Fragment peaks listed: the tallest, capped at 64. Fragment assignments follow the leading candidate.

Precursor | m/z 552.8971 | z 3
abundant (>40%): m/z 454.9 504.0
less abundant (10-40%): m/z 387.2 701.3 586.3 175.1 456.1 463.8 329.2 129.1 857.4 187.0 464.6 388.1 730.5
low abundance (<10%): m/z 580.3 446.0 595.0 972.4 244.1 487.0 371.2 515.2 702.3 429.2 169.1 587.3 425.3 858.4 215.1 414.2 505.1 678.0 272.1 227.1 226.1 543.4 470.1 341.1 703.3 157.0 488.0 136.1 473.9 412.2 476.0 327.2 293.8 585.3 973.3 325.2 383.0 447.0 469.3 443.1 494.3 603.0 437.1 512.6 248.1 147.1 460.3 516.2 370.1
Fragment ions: y1 175.1, y3 387.2, y4 515.2, y5 586.3, y6 701.3, y8 857.4, y9 972.4, y11 2+ 595.0, b2 215.1, y2-H2O 272.1, y3-NH3 370.1, y14-H3PO4 2+ 730.5, b4-H3PO4 371.2, a2 187.0, y9 2+ or b10-H3PO4 2+ 487.0, y3 13C 388.1
Proposed sequence: VDSS[Phospho]SEDGVDAKPDR [50%]; VDS[Phospho]SSEDGVDAKPDR [40%]; VDSSS[Phospho]EDGVDAKPDR [10%]
The doubt is over which residue is modified.
Taxon: Mus musculus; Precursor neutral mass: 1655.669 Da

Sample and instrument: The material is from Mus musculus. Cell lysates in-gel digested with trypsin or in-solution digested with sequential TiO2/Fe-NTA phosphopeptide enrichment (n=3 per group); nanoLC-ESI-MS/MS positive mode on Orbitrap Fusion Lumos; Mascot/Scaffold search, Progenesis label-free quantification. Experimental condition: material: endothelial cells; extract: phosphopeptide enrichment, TiO2. The instrument was Orbitrap Fusion Lumos. Fragment masses are of low resolution, good to about 0.5 m/z.